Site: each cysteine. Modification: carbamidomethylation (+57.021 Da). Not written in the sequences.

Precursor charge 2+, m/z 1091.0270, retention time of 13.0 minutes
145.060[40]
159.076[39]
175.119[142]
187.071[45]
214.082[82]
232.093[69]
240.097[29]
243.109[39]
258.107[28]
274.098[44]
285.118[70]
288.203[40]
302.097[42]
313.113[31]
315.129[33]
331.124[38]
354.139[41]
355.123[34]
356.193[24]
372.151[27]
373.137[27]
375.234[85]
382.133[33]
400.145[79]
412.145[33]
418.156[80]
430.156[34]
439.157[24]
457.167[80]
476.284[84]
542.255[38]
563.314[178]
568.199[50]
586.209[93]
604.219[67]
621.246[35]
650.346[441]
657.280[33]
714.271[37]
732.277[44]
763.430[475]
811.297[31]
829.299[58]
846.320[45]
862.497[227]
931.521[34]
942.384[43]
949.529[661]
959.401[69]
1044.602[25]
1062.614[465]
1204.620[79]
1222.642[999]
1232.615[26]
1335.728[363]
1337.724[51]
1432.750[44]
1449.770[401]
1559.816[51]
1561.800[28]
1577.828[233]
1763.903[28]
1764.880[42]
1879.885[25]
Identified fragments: y1 (175.119) | y2 (288.203) | y3 (375.234) | y4 (476.284) | y5 (563.314) | y6 (650.346) | y7 (763.430) | y8 (862.497) | y9 (949.529) | y10 (1062.614) | y11 (1222.642) | y12 (1335.728) | y13 (1449.770) | y14 (1577.828) | y16 (1763.903) | b2 (145.060) | b3 (232.093) | b5 (418.156) | b7 (604.219) | b8 (732.277) | b9 (846.320) | b10 (959.401) | y9-H2O (931.521) | y10-H2O (1044.602) | y13-NH3 (1432.750) | y14-H2O (1559.816) | b3-H2O (214.082) | b4-H2O (285.118) | b5-H2O (400.145) | b6-H2O (457.167) | b7-H2O (586.209) | b8-H2O (714.271) | b9-NH3 (829.299) | b10-NH3 (942.384) | int. SA (159.076) | int. AD (187.071) | int. EQ-H2O (240.097) | int. QN (243.109) | int. EQ (258.107) | int. DGE (302.097) | int. GEQ (315.129) | int. GSAD (331.124) | int. EQN-H2O (354.139) | int. QNL (356.193) | int. EQN (372.151) | int. ADGE (373.137) | int. DGEQ (430.156)
Best candidate: SGSADGEQNLCLSVLSSTSLR
Match confidence: firm
Mods: only the fixed ones | Theoretical neutral mass: 2180.0379 Da | Mass error: +0.7 ppm | Intensity explained: 91% | Backbone bonds with an ion: 17 of 20 | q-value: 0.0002 | Order not fixed by the main ion series: S1-G2, A4-D5, G6-E7

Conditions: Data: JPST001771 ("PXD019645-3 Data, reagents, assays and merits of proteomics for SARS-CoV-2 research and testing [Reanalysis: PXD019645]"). Sample conditions: material: cells. The peptides come from proteins digested with trypsin. The spectra were recorded on Orbitrap Fusion Lumos.